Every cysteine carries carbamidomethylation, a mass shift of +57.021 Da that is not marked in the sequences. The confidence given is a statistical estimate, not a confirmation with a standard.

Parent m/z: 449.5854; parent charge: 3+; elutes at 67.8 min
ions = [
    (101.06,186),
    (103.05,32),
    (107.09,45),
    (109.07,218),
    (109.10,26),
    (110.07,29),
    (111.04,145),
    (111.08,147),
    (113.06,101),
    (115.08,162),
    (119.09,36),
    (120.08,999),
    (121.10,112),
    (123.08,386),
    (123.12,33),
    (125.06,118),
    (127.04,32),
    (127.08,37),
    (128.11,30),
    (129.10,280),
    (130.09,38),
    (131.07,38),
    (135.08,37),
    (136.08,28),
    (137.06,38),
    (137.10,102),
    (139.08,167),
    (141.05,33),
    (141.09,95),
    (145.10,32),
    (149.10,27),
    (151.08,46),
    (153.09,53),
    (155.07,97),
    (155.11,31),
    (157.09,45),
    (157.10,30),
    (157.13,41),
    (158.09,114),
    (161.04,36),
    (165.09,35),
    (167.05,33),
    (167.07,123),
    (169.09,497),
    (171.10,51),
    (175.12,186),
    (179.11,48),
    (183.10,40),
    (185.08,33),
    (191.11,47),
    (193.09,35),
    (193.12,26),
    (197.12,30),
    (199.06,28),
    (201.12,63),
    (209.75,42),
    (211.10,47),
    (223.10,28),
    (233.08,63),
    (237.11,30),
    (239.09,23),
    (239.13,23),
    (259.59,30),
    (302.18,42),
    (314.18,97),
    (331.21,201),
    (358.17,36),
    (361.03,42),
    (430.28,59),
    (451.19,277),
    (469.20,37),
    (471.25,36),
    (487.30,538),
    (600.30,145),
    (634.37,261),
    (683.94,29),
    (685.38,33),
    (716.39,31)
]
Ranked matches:
1. KNDLEIFGVGVR (confidence 99%)
PTMs: none
Elemental formula: C60H99N17O18
Share of listed intensity explained: 35%
Backbone bonds with an ion: 8 of 11
From protein: Chalcone isomerase domain-containing protein (PTTT1_LOCUS25054, A0A8J9TMZ6)
Taxon: Phaeodactylum tricornutum
Observed mass: 1345.734 Da
Labelled peaks: {"y1": 175.12, "y3": 331.21, "y4": 430.28, "y5": 487.30, "y6": 634.37, "b3": 358.17, "b4": 471.25, "b5": 600.30, "y1-NH3": 158.09, "y3-NH3": 314.18, "imm(F)": 120.08}

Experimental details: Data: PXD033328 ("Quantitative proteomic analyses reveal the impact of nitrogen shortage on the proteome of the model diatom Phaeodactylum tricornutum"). The sample analysed here came from Phaeodactylum tricornutum. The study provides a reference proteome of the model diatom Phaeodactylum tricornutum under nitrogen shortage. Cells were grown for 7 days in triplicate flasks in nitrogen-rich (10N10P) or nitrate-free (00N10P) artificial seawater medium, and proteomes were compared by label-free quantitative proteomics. The sample: strain: Pt1 CCMP2561; material: cells; time: 7 days. Digest: trypsin. Which instrument and fragmentation? Q Exactive HF and HCD.